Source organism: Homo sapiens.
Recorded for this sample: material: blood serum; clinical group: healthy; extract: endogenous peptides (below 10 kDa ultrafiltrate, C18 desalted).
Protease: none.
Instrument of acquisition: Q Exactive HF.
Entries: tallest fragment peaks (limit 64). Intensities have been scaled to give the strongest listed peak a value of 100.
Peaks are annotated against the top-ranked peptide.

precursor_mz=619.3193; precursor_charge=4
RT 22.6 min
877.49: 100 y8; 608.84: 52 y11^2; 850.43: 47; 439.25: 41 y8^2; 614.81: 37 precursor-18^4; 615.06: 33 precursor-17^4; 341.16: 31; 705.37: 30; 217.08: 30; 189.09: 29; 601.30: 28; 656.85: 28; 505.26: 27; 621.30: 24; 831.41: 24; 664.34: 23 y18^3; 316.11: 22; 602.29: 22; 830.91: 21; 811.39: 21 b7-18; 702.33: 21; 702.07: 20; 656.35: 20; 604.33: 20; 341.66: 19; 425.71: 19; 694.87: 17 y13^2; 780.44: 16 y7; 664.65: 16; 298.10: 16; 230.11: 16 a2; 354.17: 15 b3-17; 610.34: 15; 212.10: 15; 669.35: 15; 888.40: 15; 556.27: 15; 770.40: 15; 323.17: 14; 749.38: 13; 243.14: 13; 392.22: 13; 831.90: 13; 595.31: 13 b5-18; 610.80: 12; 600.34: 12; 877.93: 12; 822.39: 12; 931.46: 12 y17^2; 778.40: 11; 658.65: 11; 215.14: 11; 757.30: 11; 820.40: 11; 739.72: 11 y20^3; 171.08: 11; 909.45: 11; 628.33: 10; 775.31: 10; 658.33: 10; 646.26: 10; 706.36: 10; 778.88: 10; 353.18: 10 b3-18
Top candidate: QEILESEEKGDPNKPSGFRSVK - 90%
Elemental formula: C106H172N30O38
Calculated monoisotopic mass: 2473.2449 Da
Explained intensity: 33%
Bonds covered: 7 of 21
Protein's organism: Homo sapiens
Residues whose order the peaks leave open: Q1-E2, S6-K9, G10-D11, P12-K14, S16-K22